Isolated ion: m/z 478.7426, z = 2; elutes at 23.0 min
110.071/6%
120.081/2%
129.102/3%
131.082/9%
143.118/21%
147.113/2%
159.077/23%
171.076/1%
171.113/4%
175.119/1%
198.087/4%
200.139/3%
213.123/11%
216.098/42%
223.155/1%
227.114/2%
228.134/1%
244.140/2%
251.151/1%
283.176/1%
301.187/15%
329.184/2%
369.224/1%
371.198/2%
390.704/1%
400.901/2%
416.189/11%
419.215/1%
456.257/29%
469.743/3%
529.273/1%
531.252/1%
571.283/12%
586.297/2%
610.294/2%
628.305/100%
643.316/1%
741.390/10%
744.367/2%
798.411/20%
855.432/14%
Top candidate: TGGIGDSRPP
P(correct): 0.99
Close rivals: n/a
Modified residues: none | Precursor mass error: -1.7 ppm | Backbone bonds with an ion: 8 of 9 | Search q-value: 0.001 | Cleavage: one end was not made by the enzyme | Order not shown by the fragments: none
Explained peaks:
a2	131.082
int GI-CO	143.118
b2	159.077
int GI	171.113
b3-H2O	198.087
y2	213.123
b3	216.098
int GGI	228.134
int SR	244.140
a4	301.187
b4	329.184
y3	369.224
y7 2+	371.198
y8-H2O 2+	390.704
int GDSR	416.189
y9-H2O 2+	419.215
y4	456.257
parent-H2O 2+	469.743
y5	571.283
y6-H2O	610.294
y6	628.305
y7	741.390
b8	744.367
y8	798.411
y9	855.432

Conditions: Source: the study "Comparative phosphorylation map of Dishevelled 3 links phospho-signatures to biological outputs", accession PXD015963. The origin of the sample is Homo sapiens. Sample details: strain: HEK293T; material: cells, anti-FLAG immunoprecipitate (DVL3 gel band); genotype: FLAG-DVL3 overexpression; treatment: TTBK2 co-expression; extract: unenriched digest. The digestion used trypsin. The mass spectrometer used was LTQ Orbitrap Elite, with HCD as the fragmentation method.